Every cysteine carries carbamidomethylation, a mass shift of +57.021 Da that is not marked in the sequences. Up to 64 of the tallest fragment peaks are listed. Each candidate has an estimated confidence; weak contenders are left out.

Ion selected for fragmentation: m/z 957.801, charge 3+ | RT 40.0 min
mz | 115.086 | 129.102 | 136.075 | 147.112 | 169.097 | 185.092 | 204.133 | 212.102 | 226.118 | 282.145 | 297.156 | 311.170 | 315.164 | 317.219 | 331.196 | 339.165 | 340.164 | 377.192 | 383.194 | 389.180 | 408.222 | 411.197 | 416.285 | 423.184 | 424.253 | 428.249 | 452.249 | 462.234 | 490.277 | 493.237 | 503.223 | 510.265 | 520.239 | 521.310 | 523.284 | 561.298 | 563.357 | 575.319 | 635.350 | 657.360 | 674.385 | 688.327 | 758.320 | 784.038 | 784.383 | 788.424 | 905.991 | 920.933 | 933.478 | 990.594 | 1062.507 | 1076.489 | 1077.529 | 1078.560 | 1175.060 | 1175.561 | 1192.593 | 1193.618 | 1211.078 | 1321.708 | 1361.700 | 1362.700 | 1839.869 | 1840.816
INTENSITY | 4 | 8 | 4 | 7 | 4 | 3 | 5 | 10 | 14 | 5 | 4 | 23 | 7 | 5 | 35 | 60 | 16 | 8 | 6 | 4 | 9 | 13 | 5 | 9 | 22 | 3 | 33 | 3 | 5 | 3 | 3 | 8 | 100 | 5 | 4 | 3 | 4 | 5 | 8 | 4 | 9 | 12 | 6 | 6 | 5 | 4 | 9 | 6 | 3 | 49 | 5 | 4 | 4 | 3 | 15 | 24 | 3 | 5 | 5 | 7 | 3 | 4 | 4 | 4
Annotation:
* 147.112 = y1
* 331.196 = y3
* 1839.869 = y16
* 1062.507 = y19++
* 1175.060 = y21++
* 339.165 = b3
* 452.249 = b4
* 523.284 = b5
* 933.478 = b9
* 129.102 = y1-H2O
* 311.170 = a3
* 424.253 = a4
* 297.156 = internal-APQ
* 411.197 = internal-APQN
* 510.265 = internal-PQNAV
* 1175.561 = y21++ iso1
Peptide call: [Gln->pyro-Glu]-QNLLAPQNAVSSEETNDFKQETLPSK
Estimated confidence: good, 90%
Modifications: cyclisation to pyroglutamate on the N-terminus
Formula: C123H195N33O46
Calculated mass: 2870.3934 Da
Matched intensity: 39%
Backbone bonds with an ion: 8 of 25
Protein: Osteopontin (SPP1, P10451)
Position in protein: 52-77
Protein's organism: Homo sapiens
Measured neutral mass: 2870.381 Da
Residues the ladder does not order: Q1-L3, P6-Q7, N8-A9, S11-L23, P24-S25

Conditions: Sampled organism(s): Homo sapiens. Sample conditions: run type: fraction series; strain: HCCLM3; material: cells; health: hepatocellular carcinoma; method: Q Exactive, data-dependent LC-MS/MS. Fragmentation used: HCD.